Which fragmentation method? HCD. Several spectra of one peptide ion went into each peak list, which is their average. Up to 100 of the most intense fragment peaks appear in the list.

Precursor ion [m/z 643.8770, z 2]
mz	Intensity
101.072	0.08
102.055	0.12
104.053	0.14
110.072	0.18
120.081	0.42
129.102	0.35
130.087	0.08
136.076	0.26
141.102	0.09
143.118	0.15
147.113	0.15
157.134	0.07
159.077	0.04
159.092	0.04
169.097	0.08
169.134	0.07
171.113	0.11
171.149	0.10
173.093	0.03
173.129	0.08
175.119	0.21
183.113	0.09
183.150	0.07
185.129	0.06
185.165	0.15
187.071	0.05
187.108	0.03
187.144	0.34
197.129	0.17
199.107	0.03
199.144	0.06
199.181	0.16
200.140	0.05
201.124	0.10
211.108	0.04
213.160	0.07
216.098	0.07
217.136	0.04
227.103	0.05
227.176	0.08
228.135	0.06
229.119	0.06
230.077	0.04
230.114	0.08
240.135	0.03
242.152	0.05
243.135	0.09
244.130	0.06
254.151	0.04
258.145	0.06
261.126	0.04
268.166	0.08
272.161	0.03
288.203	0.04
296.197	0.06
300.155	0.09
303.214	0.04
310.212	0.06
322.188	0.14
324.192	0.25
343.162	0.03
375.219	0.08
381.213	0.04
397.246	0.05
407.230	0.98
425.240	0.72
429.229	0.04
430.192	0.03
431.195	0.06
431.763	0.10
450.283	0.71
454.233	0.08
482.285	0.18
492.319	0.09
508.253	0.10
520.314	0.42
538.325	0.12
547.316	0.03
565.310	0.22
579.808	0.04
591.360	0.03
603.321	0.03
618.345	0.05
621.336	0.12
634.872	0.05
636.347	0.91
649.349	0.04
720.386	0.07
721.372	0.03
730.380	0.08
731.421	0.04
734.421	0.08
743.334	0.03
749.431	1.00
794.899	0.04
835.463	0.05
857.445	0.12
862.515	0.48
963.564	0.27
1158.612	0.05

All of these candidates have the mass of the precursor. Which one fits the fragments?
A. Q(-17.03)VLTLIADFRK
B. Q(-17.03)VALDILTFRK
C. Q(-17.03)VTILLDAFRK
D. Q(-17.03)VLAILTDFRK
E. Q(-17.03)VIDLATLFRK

A
Per candidate, the matched b and y ions number 15 for A, 4 for B, 11 for C, 8 for D and 7 for E.

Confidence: 99%
Ion assignments: 749.431 -> y6+; 407.230 -> b4-H2O+; 636.347 -> y5+; 425.240 -> b4+; 450.283 -> y3+; 862.515 -> y7+; 120.081 -> F immonium; 520.314 -> b5-H2O+; 129.102 -> y1-H2O+; 963.564 -> y8+; 324.192 -> b3+; 565.310 -> y4+; 482.285 -> y8++; 199.181 -> int. LI-CO; 147.113 -> y1+; 185.165 -> int. VL-CO; 538.325 -> b5+; 431.763 -> y7++; 183.113 -> a2+; 300.155 -> int. IAD; 130.087 -> y1-NH3+; 375.219 -> y6++; 227.176 -> int. LI; 213.160 -> int. VL; 157.134 -> int. IA-CO; 185.129 -> int. IA; 296.197 -> a3+; 187.071 -> int. AD; 397.246 -> a4+; 634.872 -> p-H2O++; 731.421 -> y6-H2O+; 303.214 -> y2+; 211.108 -> b2+; 159.077 -> int. AD-CO